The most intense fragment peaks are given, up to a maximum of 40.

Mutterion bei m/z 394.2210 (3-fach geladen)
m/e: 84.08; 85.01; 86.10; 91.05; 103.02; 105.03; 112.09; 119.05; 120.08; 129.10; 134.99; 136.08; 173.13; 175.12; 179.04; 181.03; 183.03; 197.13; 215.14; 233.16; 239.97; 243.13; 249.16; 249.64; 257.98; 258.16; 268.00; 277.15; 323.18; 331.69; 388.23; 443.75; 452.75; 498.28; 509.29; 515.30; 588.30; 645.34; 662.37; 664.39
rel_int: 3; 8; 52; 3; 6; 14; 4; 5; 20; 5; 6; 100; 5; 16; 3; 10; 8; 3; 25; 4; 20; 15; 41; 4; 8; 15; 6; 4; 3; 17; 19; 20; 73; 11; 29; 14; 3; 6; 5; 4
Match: YIEIFPSRR - confident, 99%
Modified residues: none
Chemical formula: C55H85N15O14
Monoisotopic mass: 1179.6400 Da
Mass error: +1.0 ppm
Bond coverage: 6 of 8
Residues the ladder does not order: P6-R8
Fragment ions: 86.10 is imm L/I; 112.09 is imm R-NH3; 120.08 is imm F; 136.08 is imm Y; 175.12 is y1; 215.14 is IE-CO internal; 243.13 is IE internal; 249.16 is a2; 249.64 is y4-NH3++; 258.16 is y4++; 277.15 is b2; 323.18 is y5-NH3++; 331.69 is y5++; 388.23 is y6++; 443.75 is y7-H2O++; 452.75 is y7++; 498.28 is y4-NH3; 509.29 is y8++; 515.30 is y4; 645.34 is y5-NH3; 662.37 is y5

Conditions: The study's record names Homo sapiens and Mus musculus. The protease used was trypsin. The spectra were recorded on Q Exactive.